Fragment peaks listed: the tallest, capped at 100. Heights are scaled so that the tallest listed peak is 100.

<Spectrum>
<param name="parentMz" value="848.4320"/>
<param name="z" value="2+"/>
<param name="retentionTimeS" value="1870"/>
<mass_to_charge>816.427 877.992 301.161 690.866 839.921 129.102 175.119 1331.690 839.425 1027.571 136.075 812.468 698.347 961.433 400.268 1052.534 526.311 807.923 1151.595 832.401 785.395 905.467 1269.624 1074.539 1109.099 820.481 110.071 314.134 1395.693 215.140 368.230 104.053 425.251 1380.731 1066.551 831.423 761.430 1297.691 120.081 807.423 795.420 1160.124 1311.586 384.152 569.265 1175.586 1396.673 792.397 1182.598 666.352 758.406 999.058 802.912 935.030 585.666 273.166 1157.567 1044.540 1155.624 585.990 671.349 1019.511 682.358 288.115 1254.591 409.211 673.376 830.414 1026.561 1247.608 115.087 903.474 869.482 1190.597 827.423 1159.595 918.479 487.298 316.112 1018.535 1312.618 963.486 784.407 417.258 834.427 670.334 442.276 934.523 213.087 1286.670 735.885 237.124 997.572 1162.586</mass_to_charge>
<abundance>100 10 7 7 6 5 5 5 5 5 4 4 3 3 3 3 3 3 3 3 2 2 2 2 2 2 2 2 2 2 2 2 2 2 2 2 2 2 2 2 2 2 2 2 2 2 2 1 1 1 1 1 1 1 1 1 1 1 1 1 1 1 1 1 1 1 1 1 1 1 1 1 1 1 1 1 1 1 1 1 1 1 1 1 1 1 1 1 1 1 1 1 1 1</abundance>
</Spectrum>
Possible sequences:
#1 GSRPM(+15.99)VFFANMGPLR (prob. 99%)
Modifications: oxidation on M5
Elemental formula: C75H118N22O19S2
Explained intensity: 54%
Backbone bonds with an ion: 8 of 14
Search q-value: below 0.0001
From protein: Methylmalonyl-CoA mutase (Amuc_1984, B2UNS9)
Measured neutral mass: 1694.849 Da
Stretches of unproven order: G1-R3, P4-M5, A9-M11, P13-L14
Peak annotations: 104.053 immonium M, 120.081 immonium F, 175.119 y(1)+, 273.166 a(3)+, 301.161 b(3)+, 368.230 y(3)-NH3+, 425.251 y(4)-NH3+, 442.276 y(4)+, 666.352 y(12)-CH4SO++, 670.334 y(6)-NH3+, 698.347 y(12)++, 758.406 y(7)+, 816.427 precursor-CH4SO++, 839.425 precursor-H2O++, 839.921 precursor-NH3++, 905.467 y(8)+, 1052.534 y(9)+, 1151.595 y(10)+, 1254.591 b(11)+, 1311.586 b(12)+, 1331.690 y(12)-CH4SO+, 1395.693 y(12)+

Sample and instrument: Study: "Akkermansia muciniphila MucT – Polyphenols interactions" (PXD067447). Species sampled: Akkermansia muciniphila ATCC BAA-835. Experimental condition: strain: MucT (ATCC BAA-835); material: cells; medium: basal medium; treatment: vehicle control; time: 21 h. Protease: trypsin. Data were collected with HCD fragmentation on Orbitrap Exploris 480.